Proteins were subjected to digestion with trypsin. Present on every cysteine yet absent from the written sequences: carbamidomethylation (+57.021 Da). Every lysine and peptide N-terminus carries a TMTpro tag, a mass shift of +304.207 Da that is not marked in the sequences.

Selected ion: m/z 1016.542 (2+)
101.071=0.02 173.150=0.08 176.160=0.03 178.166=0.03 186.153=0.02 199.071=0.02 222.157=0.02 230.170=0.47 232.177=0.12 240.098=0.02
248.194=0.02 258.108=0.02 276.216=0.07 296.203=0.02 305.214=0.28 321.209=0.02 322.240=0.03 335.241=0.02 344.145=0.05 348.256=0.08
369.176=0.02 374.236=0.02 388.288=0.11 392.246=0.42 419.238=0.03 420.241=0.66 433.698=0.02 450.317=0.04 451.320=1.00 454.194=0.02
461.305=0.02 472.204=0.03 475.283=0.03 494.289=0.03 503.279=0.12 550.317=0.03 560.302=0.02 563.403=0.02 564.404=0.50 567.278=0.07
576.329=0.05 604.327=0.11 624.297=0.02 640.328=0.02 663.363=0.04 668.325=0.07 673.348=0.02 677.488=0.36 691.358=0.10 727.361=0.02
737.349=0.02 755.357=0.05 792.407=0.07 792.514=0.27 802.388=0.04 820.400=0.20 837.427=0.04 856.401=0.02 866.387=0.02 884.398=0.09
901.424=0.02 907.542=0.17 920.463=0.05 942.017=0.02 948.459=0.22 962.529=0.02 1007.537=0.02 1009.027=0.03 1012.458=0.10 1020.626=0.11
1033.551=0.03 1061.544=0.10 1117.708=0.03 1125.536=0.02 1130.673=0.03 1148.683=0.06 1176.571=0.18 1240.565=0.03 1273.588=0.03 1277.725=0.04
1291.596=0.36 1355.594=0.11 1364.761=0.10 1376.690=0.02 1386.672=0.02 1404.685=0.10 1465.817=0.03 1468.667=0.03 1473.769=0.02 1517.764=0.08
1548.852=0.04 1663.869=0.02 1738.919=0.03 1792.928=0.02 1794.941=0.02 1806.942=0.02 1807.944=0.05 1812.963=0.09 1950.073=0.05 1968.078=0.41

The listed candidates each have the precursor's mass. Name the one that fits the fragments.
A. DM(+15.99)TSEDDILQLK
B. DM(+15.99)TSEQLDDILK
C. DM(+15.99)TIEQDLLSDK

Answer: B
Matched b and y ions per candidate: 12 for A, 20 for B and 6 for C.

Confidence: almost certain
Assigned peaks:
101.071,Q immonium
240.098,internal EQ-H2O
258.108,internal EQ
305.214,whole tag
344.145,internal LDD
392.246,a1
420.241,b1
451.320,y1
472.204,internal QLDD
503.279,b2-CH4SO
564.404,y2
567.278,b2
604.327,b3-CH4SO
640.328,a3
668.325,b3
677.488,y3
691.358,b4-CH4SO
727.361,a4
737.349,b4-H2O
755.357,b4
792.514,y4
820.400,b5-CH4SO
856.401,a5
866.387,b5-H2O
884.398,b5
907.542,y5
948.459,b6-CH4SO
1007.537,parent-H2O^2
1012.458,b6
1020.626,y6
1061.544,b7-CH4SO
1125.536,b7
1130.673,y7-H2O
1148.683,y7
1176.571,b8-CH4SO
1240.565,b8
1277.725,y8
1291.596,b9-CH4SO
1355.594,b9
1364.761,y9
1404.685,b10-CH4SO
1465.817,y10
1468.667,b10
1517.764,b11-CH4SO
1548.852,y11-CH4SO